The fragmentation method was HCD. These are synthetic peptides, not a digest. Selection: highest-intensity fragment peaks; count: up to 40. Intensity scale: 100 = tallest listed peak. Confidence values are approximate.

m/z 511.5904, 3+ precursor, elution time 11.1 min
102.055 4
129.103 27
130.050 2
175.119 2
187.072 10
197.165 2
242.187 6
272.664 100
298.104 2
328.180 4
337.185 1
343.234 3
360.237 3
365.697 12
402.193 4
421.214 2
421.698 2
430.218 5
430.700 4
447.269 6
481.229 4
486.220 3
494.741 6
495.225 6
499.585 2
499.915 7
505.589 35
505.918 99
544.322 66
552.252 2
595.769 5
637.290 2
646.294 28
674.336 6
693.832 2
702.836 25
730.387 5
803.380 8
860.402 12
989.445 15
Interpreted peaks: 102.06: imm E, 175.12: y1, 187.07: internal-EG, 242.19: b2, 272.66: y5++, 328.18: y6-H2O++, 337.19: y6++, 343.23: b3, 360.24: y3, 365.70: y7++, 402.19: b7++, 421.21: y8-H2O++, 421.70: b8-H2O++, 430.22: y8++, 430.70: b8++, 447.27: y4, 486.22: b9-H2O++, 494.74: y9++, 495.23: b9++, 505.59: prec-H2O+++, 505.92: prec-NH3+++, 544.32: y5, 552.25: y10++, 595.77: y11++, 637.29: y12-H2O++, 646.29: y12++, 674.34: b6, 693.83: y13-H2O++, 702.84: y13++, 730.39: y7, 803.38: b7, 860.40: b8, 989.45: b9
Top candidate: KLTSDEEGEPSGKR
Match confidence: 99%
Close rivals: none
Modifications: none; Calculated monoisotopic mass: 1531.7478 Da; Share of listed intensity explained: 91%; Backbone bonds with an ion: 12 of 13; Neutral mass: 1531.749 Da; Order not shown by the fragments: G12-K13